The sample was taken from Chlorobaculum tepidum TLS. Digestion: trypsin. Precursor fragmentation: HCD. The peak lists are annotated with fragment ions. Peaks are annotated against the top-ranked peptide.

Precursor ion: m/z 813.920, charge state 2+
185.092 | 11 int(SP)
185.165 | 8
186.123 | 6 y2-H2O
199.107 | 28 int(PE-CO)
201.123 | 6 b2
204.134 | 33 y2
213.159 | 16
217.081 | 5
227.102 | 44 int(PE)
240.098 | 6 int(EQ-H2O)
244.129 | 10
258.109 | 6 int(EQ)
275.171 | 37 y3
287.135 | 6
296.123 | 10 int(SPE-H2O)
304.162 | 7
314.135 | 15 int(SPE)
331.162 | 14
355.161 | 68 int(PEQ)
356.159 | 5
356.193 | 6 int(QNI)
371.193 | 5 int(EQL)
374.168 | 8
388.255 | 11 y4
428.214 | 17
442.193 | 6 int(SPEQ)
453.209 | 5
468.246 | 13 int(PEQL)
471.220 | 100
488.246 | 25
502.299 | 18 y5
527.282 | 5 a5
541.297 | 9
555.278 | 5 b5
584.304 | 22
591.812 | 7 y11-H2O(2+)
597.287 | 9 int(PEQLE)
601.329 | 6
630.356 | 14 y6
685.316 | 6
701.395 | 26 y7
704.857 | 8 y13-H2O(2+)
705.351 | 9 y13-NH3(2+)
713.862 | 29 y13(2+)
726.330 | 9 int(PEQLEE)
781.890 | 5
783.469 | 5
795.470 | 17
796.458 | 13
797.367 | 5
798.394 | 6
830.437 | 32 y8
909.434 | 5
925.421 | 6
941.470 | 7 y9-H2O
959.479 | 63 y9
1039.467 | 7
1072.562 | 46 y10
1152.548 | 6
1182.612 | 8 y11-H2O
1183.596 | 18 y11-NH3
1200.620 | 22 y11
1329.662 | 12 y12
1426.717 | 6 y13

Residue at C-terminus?
Residue: lysine (K).

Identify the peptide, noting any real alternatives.
1. ISPEQLEEAQNIAGK - 0.99

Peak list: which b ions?
b2 and b5.

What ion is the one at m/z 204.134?
m/z 204.134 is labelled y2, which refers to the last 2 residues (GK), charge 1+.

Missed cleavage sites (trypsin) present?
None present.